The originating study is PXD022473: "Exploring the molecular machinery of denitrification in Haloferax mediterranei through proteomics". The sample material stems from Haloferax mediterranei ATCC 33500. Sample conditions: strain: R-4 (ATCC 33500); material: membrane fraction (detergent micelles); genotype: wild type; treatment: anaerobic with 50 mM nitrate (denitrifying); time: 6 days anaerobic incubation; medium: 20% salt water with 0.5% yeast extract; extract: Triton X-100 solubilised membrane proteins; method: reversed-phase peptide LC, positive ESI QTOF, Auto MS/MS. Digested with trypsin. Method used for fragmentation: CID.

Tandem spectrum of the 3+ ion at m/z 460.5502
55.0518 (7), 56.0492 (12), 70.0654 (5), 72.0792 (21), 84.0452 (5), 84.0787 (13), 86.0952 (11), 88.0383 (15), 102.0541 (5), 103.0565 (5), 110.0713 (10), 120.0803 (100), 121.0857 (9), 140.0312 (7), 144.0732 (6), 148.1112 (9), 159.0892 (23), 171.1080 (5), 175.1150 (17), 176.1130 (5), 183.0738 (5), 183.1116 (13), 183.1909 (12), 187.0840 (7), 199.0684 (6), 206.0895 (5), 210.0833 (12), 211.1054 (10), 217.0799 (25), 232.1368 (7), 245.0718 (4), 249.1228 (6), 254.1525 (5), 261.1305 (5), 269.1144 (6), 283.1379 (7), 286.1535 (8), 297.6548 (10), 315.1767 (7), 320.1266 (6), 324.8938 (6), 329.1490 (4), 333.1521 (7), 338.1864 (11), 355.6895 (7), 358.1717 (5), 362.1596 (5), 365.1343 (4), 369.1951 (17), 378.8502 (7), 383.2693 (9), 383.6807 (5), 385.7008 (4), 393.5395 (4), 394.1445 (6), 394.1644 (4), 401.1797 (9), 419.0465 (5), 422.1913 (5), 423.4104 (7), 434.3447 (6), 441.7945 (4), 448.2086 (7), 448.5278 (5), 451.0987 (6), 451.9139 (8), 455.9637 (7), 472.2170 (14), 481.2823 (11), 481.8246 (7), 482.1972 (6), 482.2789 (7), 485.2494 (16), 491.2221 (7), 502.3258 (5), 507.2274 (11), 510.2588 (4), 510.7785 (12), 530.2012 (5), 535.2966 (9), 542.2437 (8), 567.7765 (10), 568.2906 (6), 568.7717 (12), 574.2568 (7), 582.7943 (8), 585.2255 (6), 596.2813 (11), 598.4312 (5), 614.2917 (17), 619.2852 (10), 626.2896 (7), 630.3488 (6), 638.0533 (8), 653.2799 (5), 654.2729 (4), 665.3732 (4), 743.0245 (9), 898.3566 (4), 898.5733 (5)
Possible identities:
- NK[Carbamyl]DAFFEFYR, possible
- [Carbamyl]-NKDAFFEFYR, unlikely
Too few site-determining ions to place the modification firmly.
Neutral mass: 1378.629 Da
Ions assigned (top candidate): Imm-E-H2O = 84.05; Imm-D = 88.04; Imm-E = 102.05; Imm-F = 120.08; b2+ = 286.15; y2+ = 338.19; internal-K[Carbamyl]DA = 358.17; b6++ = 383.68; b3+ = 401.18; b7++ = 448.21; b4+ = 472.22; y3+ = 485.25; y4-H2O+ = 596.28; y4+ = 614.29; b5+ = 619.29